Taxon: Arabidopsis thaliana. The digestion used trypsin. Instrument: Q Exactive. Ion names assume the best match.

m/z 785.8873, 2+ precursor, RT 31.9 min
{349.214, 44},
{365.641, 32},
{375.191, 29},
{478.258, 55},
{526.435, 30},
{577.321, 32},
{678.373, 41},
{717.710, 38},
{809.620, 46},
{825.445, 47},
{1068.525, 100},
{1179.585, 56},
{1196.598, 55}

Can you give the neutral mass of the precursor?
1569.760 Da. Working: subtract the proton mass 1.00728 from the m/z, then multiply by 2.

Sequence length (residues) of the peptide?
Peptide length = 14 residues.

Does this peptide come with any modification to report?
Negative.

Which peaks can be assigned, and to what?
| m/z | ion |
|---|---|
| 349.214 | y3 +TTK |
| 478.258 | y4 +E |
| 577.321 | y5 +V |
| 678.373 | y6 +T |
| 825.445 | y7 +F |
| 1068.525 | y9 +DQ |
| 1196.598 | y10 +Q |
| 375.191 | b4 |
| 1179.585 | y10-NH3 |

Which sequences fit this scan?
SSSLQDQFTVETTK [0.99]

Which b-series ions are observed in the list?
b4.